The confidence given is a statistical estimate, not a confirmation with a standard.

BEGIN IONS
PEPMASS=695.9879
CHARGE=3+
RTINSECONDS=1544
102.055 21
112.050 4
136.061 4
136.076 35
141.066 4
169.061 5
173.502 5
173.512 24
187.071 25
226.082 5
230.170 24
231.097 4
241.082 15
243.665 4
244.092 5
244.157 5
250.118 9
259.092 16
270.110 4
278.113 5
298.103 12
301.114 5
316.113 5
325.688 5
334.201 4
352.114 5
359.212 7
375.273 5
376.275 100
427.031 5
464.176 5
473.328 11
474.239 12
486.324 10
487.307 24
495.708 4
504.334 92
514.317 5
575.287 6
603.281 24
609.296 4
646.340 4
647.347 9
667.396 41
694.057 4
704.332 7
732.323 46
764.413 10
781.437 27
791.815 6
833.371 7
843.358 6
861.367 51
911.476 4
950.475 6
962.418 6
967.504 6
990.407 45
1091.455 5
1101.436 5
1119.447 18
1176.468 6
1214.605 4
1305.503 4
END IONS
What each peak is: 376.275 [y1 +K[+229.1629]], 504.334 [y2 +Q], 667.396 [y3 +Y], 334.201 [y3++], 781.437 [y4 +N], 967.504 [y6 +GE], 359.212 [b1 +[+229.1629]-E], 474.239 [b2 +D], 603.281 [b3 +E], 732.323 [b4 +E], 861.367 [b5 +E], 990.407 [b6 +E], 1119.447 [b7 +E], 1176.468 [b8 +G], 1305.503 [b9 +E], 486.324 [y2-H2O], 487.307 [y2-NH3], 244.157 [y2-NH3++], 325.688 [y3-NH3++], 764.413 [y4-NH3], 950.475 [y6-NH3], 843.358 [b5-H2O], 1101.436 [b7-H2O], 575.287 [a3], 704.332 [a4], 833.371 [a5], 962.418 [a6], 1091.455 [a7], 169.061 [internal-EG-H2O], 187.071 [internal-EG], 226.082 [internal-EN-H2O], 231.097 [internal-EE-CO], 241.082 [internal-EE-H2O], 244.092 [internal-EN], 250.118 [internal-NY-CO], 259.092 [internal-EE], 278.113 [internal-NY], 298.103 [internal-EEG-H2O], 301.114 [internal-GEN], 316.113 [internal-EEG], 464.176 [internal-GENY], 102.055 [imm E], 136.076 [imm Y], 230.170 [intact tag]
Top candidate: [+229.1629]-EDEEEEEGENYQK[+229.1629], high, 99%
PTMs: a TMT 6/10/11-plex tag on the N-terminus and a TMT 6/10/11-plex tag on K13
Elemental formula: C81[13C]8H134N18[15N]2O37
Explained intensity: 87%
Bond coverage: 12 of 12
Organism: Homo sapiens
Neutral mass: 2084.942 Da
Stretches of unproven order: none

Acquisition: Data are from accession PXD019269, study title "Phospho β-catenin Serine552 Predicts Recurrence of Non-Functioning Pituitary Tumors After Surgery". The sample was obtained from Homo sapiens. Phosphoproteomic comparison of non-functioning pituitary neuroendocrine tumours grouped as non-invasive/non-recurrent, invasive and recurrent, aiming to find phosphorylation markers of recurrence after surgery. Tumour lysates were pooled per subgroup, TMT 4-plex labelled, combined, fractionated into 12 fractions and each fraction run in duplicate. The sample: material: pituitary tumour tissue; clinical group: non-functioning pituitary tumour; extract: TiO2 phosphopeptide enrichment; tmt channels: non-invasive/non-recurrent (126), invasive (127, 129), recurrent (130); fraction: bRPLC fraction 10. Digestion was done with trypsin. Fragment spectra were generated by HCD and measured on LTQ Orbitrap.